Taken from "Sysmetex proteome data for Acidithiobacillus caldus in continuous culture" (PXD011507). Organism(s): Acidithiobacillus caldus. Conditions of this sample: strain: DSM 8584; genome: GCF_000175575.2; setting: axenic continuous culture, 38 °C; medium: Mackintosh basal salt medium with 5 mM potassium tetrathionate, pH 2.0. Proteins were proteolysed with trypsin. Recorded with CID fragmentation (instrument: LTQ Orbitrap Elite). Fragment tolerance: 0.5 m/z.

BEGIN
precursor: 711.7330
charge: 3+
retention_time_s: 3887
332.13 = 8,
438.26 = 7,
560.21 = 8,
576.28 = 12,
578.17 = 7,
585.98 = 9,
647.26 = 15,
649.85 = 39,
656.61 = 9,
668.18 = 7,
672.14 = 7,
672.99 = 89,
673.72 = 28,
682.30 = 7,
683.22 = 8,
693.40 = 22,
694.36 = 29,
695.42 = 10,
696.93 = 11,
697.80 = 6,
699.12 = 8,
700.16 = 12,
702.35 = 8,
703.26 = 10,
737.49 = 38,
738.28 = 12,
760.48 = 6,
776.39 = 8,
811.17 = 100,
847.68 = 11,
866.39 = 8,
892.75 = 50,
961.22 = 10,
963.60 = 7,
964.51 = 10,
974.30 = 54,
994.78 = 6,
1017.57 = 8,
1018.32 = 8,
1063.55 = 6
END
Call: VSYYFEPQRPPSLPVLLK (99%)
Mods: none | Theoretical neutral mass: 2132.1670 Da | Bond coverage: 10 of 17 | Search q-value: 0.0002 | Residues the ladder does not order: P7-R9, L13-K18
Peak annotations:
811.17 y14^2+
672.99 y12^2+
974.30 y16^2+
892.75 y15^2+
649.85 y16^3+
737.49 y13^2+
585.98 b9^2+
1017.57 y17^2+
683.22 b11^2+
332.13 b3-H2O
866.39 y8
963.60 y9
682.30 y6